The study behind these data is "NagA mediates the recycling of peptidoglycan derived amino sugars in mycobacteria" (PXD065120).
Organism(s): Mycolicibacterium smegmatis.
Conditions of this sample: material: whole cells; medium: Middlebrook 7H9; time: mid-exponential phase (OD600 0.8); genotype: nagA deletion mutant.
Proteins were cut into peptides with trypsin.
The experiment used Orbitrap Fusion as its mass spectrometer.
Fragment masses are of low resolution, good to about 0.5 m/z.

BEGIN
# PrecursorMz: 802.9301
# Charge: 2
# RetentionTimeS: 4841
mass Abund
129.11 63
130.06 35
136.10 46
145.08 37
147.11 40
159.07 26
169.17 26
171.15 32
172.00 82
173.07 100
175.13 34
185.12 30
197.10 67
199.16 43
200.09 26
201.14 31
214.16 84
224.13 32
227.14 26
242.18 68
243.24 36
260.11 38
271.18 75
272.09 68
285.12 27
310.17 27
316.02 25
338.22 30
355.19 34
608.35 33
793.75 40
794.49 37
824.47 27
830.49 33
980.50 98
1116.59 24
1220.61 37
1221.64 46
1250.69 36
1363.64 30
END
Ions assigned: 129.11 -> y1-H2O, 136.10 -> Imm-Y, 147.11 -> y1, 214.16 -> a2, 224.13 -> b2-H2O, 242.18 -> b2, 260.11 -> y2, 338.22 -> b3-NH3, 355.19 -> b3, 608.35 -> b6-NH3, 793.75 -> precursor-H2O 2+, 980.50 -> y8, 1250.69 -> y11, 1363.64 -> y12
Rank 1: QLIGNVGEEYELLK
Estimated confidence: fairly confident
Alternative assignments: none found
PTMs: none
Formula: C72H117N17O24
Explained intensity: 39%
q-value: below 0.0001
Species: Mycolicibacterium smegmatis
Precursor neutral mass: 1603.846 Da